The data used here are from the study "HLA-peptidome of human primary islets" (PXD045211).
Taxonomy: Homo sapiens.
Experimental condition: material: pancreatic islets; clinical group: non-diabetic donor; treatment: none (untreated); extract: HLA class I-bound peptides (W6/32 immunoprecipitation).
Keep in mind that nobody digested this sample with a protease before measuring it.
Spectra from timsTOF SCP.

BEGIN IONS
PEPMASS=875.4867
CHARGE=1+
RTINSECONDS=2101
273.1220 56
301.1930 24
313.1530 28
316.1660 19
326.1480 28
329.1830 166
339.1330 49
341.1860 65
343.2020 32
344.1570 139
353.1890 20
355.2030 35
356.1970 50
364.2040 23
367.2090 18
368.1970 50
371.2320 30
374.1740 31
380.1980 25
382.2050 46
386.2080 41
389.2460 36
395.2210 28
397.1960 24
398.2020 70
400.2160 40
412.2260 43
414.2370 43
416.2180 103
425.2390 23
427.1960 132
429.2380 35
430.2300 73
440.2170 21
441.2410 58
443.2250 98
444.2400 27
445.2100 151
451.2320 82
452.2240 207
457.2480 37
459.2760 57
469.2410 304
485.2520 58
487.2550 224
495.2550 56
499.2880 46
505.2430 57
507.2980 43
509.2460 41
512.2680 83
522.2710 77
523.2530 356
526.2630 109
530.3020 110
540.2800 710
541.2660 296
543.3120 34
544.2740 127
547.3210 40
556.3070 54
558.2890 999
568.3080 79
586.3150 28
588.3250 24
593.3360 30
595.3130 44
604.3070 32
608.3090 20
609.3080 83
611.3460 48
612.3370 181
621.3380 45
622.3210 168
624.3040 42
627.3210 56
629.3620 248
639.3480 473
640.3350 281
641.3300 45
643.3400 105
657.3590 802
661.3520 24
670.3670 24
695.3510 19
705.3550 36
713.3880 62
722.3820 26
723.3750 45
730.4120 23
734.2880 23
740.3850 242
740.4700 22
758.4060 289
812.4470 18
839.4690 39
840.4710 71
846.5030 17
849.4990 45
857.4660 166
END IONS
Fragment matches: 558.2890 [b(6)], 657.3590 [b(7)], 540.2800 [b(6)-H2O], 639.3480 [b(7)-H2O], 469.2410 [b(5)-H2O], 541.2660 [b(6)-NH3], 758.4060 [b(8)], 640.3350 [b(7)-NH3], 629.3620 [a(7)], 740.3850 [b(8)-H2O], 487.2550 [b(5)], 857.4660 [p-H2O], 329.1830 [b(3)], 344.1570 [int(NSAA)], 530.3020 [a(6)], 643.3400 [y(7)-H2O], 416.2180 [b(4)], 398.2020 [b(4)-H2O], 273.1220 [int(NSA)], 641.3300 [b(7)-NH3 isotope], 386.2080 [int(LNSA)], 547.3210 [y(6)], 389.2460 [y(4)], 343.2020 [int(AAVT)], 371.2320 [y(4)-H2O], 301.1930 [a(3)], 661.3520 [y(7)], 730.4120 [a(8)]
Putative peptide: TLNSAAVTV
Confidence in the match: 99%
Runners-up: none
Chemical formula: C37H66N10O14
Monoisotopic mass: 874.4760 Da
Precursor mass error: +3.9 ppm
Protein: Nuclear receptor-binding protein (NRBP1, Q9UHY1)
Protein positions: 525-533
Taxon: Homo sapiens
Residues whose order the peaks leave open: T1-L2